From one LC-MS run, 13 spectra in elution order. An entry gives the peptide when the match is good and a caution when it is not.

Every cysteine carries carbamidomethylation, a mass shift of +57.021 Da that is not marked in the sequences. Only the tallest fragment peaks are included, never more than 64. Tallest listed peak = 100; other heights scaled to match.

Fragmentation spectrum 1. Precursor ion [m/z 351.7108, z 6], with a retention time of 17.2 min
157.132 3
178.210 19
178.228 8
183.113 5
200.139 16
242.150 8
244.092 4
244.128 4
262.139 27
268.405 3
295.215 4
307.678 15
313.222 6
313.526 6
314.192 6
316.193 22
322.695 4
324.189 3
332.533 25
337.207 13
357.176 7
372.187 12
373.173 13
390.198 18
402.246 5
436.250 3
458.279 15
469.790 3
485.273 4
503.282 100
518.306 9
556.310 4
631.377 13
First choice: LQKICSIALVGKYTK(+114.04)LR, probability 35% / LQK(+114.04)ICSIALVGKYTKLR, probability 15% / LQKICSIALVGK(+114.04)YTKLR, probability 10% / none of these, probability 40%
These differ only in where the modification sits.
Annotation (top candidate): 242.15 = b2, 316.19 = y4^2+, 631.38 = y4

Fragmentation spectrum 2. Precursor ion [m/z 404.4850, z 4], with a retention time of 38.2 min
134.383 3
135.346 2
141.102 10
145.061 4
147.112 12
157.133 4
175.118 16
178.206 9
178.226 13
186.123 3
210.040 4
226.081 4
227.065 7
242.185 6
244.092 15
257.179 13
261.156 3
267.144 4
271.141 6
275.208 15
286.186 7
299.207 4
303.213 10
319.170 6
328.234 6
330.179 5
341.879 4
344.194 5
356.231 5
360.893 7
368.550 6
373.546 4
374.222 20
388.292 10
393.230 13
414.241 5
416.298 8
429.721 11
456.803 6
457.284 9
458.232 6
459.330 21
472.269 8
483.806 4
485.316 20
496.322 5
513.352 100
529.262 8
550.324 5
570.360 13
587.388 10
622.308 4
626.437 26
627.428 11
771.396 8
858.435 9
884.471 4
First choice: SGK(+114.04)LKGDDLQAIKK, probability 60% / SGKLK(+114.04)GDDLQAIKK, probability 40%
These differ only in where the modification sits.
Annotation (top candidate): 145.06 = b2, 147.11 = y1, 275.21 = y2, 388.29 = y3, 458.23 = b8^2+, 459.33 = y4, 570.36 = y5-NH3, 587.39 = y5

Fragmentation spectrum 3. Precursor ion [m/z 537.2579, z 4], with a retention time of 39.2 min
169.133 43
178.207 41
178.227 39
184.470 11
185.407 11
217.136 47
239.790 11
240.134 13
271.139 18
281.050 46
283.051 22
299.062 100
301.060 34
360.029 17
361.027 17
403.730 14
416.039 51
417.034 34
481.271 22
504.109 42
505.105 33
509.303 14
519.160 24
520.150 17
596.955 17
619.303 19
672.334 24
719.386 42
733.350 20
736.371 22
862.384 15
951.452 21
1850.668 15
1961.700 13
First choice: LMGEDEKPAAK(+114.04)ENSEGAGAK, probability 75% / LMGEDEK(+114.04)PAAKENSEGAGAK, probability 15%
These differ only in where the modification sits.
Annotation (top candidate): 217.14 = a2, 619.30 = y7, 672.33 = y13^2+, 733.35 = y8, 736.37 = y14^2+, 862.38 = y9, 951.45 = y18^2+

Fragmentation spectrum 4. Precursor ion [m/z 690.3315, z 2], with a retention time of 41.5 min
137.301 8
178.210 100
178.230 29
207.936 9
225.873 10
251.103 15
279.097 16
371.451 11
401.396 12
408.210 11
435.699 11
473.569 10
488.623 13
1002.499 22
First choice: DYVAK(+114.04)GEDVNR, probability 60% / none of these, probability 40%
Annotation: 251.10 = a2, 279.10 = b2, 1002.50 = y8

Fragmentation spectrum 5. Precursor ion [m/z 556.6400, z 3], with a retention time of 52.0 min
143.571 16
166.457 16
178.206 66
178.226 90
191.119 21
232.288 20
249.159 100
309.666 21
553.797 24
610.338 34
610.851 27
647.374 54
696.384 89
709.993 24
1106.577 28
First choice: YIATITDKEMLK(+114.04)K, probability 45% / YIATITDK(+114.04)EMLKK, probability 25% / YIATITDKEMLKK(+114.04), probability 15%
These differ only in where the modification sits.
Annotation (top candidate): 249.16 = a2, 553.80 = y8^2+, 610.34 = y9^2+, 696.38 = y11^2+, 1106.58 = y8

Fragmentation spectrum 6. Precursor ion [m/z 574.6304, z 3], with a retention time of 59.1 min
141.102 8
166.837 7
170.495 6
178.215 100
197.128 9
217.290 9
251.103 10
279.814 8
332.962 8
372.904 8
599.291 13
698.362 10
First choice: HIK(+114.04)TGEPFVFNYR, probability 60% / none of these, probability 40%
Annotation: 599.29 = y4, 698.36 = y5

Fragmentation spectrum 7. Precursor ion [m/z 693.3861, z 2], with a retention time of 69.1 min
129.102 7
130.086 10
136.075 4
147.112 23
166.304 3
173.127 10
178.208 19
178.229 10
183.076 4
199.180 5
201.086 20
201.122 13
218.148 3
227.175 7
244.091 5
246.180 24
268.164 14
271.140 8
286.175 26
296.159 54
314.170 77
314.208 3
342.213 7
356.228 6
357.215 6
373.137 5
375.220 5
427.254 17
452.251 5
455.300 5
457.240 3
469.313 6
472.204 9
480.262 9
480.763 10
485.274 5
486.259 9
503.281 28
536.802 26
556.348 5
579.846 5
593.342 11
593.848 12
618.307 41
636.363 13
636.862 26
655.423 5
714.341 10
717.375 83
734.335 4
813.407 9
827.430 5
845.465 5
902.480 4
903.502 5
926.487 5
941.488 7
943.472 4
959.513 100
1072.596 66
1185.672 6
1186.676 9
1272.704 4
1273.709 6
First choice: (+42.01)-ASLLK(+114.04)VDQEVK, probability 99%
Backbone bonds with an ion: 10 of 10
Annotation: 129.10 = y1-H2O, 130.09 = y1-NH3, 147.11 = y1, 173.13 = internal SL-CO, 183.08 = b2-H2O, 199.18 = internal LL-CO, 201.09 = b2, 201.12 = internal SL, 227.18 = internal LL, 244.09 = internal DQ, 246.18 = y2, 286.18 = a3, 296.16 = b3-H2O, 314.17 = b3, 314.21 = internal SLL, 342.21 = internal K(+114.04)V, 356.23 = internal LK(+114.04), 357.22 = y3-H2O, 373.14 = internal DQE, 375.22 = y3, 427.25 = b4, 455.30 = internal LK(+114.04)V, 457.24 = internal K(+114.04)VD, 469.31 = internal LLK(+114.04), 472.20 = internal VDQE, 480.26 = y7^2+, 480.76 = y7^2+ isotope, 485.27 = y4-H2O, 486.26 = y4-NH3, 503.28 = y4, 536.80 = y8^2+, 556.35 = internal SLLK(+114.04), 593.34 = y9^2+, 593.85 = y9^2+ isotope, 618.31 = y5, 636.86 = y10^2+, 717.38 = y6, 959.51 = y7, 1072.60 = y8, 1185.67 = y9, 1272.70 = y10, 1273.71 = y10 isotope

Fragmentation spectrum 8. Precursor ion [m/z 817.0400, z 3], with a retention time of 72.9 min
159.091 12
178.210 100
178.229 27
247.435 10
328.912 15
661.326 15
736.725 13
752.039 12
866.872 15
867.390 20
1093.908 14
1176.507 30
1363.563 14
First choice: GTPLYGQPSWWGDDEVDEK(+114.04)R, probability 60% / none of these, probability 40%
Annotation: 159.09 = immonium W, 661.33 = y4, 866.87 = y13^2+, 1176.51 = y9

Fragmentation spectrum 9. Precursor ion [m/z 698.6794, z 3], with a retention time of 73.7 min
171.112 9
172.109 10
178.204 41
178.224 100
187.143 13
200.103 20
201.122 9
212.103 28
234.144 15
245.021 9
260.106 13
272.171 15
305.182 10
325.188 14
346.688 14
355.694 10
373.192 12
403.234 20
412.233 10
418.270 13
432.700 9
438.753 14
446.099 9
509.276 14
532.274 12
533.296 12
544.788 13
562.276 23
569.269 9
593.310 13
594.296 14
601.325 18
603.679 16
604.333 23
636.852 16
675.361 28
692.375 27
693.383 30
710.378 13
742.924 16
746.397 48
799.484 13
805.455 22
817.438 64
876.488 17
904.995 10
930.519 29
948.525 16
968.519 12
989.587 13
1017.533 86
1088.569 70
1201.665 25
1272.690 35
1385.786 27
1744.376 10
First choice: GLEK(+114.04)QGNCYLAALNCLR, probability 90%
Backbone bonds with an ion: 6 of 16
Annotation: 171.11 = b2, 562.28 = y4, 675.36 = y5, 746.40 = y6, 817.44 = y7, 930.52 = y8

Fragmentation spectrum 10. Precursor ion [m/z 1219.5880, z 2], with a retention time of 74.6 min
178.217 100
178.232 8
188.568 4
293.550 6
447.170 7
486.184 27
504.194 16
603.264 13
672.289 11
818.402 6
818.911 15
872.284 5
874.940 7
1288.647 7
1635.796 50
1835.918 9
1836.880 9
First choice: (+42.01)-STDTGVSLPSYEEDQGSK(+114.04)LIR, probability 90%
Backbone bonds with an ion: 6 of 20
Annotation: 447.17 = b4, 486.18 = b5-H2O, 504.19 = b5, 603.26 = b6, 672.29 = b7-H2O, 818.40 = y13^2+, 874.94 = y14^2+, 1288.65 = y10, 1635.80 = y13, 1835.92 = y15

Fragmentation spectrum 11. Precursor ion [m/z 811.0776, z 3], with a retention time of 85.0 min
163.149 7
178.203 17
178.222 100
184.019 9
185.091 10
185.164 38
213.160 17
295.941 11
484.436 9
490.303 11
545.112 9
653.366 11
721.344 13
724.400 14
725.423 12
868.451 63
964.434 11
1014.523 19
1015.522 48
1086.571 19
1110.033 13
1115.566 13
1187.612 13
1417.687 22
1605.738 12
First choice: IVGLDQVTGMTETAFGSAYK(+114.04)TK, probability 99%
Backbone bonds with an ion: 12 of 21
Annotation: 185.16 = a2, 213.16 = b2, 490.30 = y3, 653.37 = y4, 724.40 = y5, 725.42 = b7, 868.45 = y7, 1014.52 = b10, 1015.52 = y8, 1086.57 = y9, 1110.03 = y20^2+, 1115.57 = b11, 1187.61 = y10, 1417.69 = y12, 1605.74 = y14

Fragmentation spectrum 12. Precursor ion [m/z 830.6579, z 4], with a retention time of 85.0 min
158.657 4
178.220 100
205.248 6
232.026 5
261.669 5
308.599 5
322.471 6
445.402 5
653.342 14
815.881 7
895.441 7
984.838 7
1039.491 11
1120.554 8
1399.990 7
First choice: TLQEHADLMYGDIELLK(+114.04)DPQNQPYFAR, probability 60% / none of these, probability 40%
Annotation: 653.34 = y5, 895.44 = y7, 1039.49 = b9, 1120.55 = y9

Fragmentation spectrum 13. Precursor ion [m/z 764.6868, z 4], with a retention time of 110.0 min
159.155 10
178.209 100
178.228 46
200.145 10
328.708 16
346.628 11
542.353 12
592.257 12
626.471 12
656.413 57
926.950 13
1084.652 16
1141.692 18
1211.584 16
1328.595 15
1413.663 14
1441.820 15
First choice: ITELLKPGDVLFDVFAGVGPFAIPVAK(+114.04)K, probability 45% / ITELLKPGDVLFDVFAGVGPFAIPVAKK(+114.04), probability 10% / none of these, probability 45%
These differ only in where the modification sits.
Annotation (top candidate): 328.71 = y5^2+, 656.41 = y5, 1084.65 = y9, 1141.69 = y10, 1441.82 = b13

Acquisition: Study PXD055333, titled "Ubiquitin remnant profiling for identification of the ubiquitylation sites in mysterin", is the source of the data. Sampled organism(s): Homo sapiens. Sample conditions: strain: HEK293T; material: cells; genotype: mysterin RING finger mutant (H4014N) overexpression; extract: K-ε-GG ubiquitin remnant peptide enrichment. Protease used: trypsin. The instrument was Orbitrap Fusion Lumos, and the fragmentation method was HCD.